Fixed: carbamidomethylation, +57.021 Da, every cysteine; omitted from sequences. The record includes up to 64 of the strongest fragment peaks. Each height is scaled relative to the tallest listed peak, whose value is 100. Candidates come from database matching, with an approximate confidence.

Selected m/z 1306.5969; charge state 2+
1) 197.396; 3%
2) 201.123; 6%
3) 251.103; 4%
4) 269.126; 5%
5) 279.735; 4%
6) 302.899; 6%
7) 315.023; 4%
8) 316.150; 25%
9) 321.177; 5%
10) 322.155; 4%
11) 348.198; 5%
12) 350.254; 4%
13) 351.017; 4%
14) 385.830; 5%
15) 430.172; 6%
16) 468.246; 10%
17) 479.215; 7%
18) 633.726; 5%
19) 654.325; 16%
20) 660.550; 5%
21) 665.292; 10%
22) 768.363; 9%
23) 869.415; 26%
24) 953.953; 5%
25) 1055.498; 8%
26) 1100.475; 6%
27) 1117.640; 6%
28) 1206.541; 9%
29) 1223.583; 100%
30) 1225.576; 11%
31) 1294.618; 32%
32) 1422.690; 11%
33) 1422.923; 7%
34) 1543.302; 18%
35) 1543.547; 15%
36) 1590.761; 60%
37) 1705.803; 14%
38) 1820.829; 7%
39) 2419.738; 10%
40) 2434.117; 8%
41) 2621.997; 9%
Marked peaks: y3 +SSK (321.177), y4 +F (468.246), y5 +W (654.325), y6 +N (768.363), y7 +T (869.415), y8 +W (1055.498), y10 +PA (1223.583), y11 +A (1294.618), y13 +GA (1422.690), y15 +PA (1590.761), y21²⁺ (1206.541), b2 +SI (201.123), b3 +D (316.150), b4 +Y (479.215), b5 +W (665.292), int(WQD) (430.172)
Candidate: SIDYWQDNPAGAAPAWTNWFSSK
Posterior probability: 98%
Not ruled out: none
Molecular formula: C121H162N30O36 | Calculated monoisotopic mass: 2611.1768 Da | Precursor error: +0.9 ppm | Intensity explained: 66% | Cleavages seen: 14 of 22 | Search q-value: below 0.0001 | Protein match: ABC transporter permease (FUT82_05585, A0A0B7H1P9)

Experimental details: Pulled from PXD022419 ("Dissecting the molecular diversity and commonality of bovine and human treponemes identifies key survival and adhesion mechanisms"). Sample details: organism: Treponema phagedenis; material: cell pellet. Digestion: trypsin. Run on Q Exactive.